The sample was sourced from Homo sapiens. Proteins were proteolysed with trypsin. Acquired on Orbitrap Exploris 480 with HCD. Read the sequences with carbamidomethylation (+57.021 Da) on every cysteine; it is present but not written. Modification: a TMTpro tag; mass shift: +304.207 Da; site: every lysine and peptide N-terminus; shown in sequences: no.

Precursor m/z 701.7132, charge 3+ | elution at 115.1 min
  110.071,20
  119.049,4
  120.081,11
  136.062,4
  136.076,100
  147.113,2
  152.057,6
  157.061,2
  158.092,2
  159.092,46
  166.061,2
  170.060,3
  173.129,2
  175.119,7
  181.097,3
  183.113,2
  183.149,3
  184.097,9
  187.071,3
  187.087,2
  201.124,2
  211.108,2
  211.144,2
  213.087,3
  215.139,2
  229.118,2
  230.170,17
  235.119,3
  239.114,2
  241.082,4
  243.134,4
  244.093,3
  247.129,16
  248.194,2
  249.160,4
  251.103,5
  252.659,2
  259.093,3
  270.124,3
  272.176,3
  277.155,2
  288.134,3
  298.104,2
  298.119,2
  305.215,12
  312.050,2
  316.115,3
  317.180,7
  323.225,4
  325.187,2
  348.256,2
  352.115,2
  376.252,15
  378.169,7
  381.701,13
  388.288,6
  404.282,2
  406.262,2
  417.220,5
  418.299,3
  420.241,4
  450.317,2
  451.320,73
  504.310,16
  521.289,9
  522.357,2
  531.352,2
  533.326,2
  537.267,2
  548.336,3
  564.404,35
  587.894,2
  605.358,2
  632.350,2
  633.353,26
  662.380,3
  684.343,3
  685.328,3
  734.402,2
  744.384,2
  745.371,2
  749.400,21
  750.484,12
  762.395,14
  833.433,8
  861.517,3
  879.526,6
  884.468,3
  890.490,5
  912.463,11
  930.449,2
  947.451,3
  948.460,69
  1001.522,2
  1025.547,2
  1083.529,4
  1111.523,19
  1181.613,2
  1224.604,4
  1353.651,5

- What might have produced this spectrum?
  AQEEADYIEWLK
Est. probability: 99%

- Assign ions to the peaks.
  [(136.076, "imm. Y"), (451.320, "y1"), (948.460, "b6"), (159.092, "imm. W"), (564.404, "y2"), (633.353, "b3"), (1111.523, "b7"), (504.310, "b2"), (376.252, "b1"), (762.395, "b4"), (750.484, "y3"), (305.215, "whole tag"), (833.433, "b5"), (879.526, "y4"), (1353.651, "b9"), (249.160, "int. YI-CO"), (241.082, "int. EE-H2O"), (1083.529, "a7"), (243.134, "int. IE"), (1224.604, "b8"), (861.517, "y4-H2O"), (259.093, "int. EE"), (316.115, "int. EAD"), (187.071, "int. AD"), (298.104, "int. EAD-H2O"), (215.139, "int. IE-CO"), (348.256, "a1"), (605.358, "a3"), (744.384, "b4-H2O"), (930.449, "b6-H2O"), (277.155, "int. YI"), (745.371, "b4-NH3"), (734.402, "a4")]

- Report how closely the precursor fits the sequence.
  Since the calculated m/z is 701.7133, the error works out to -0.2 ppm.

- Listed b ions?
  b1, b2, b3, b4, b5, b6, b7, b8 and b9.

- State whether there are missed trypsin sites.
  It has none.

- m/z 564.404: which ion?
  m/z 564.404 = y2; the last 2 residues (LK), charge 1+.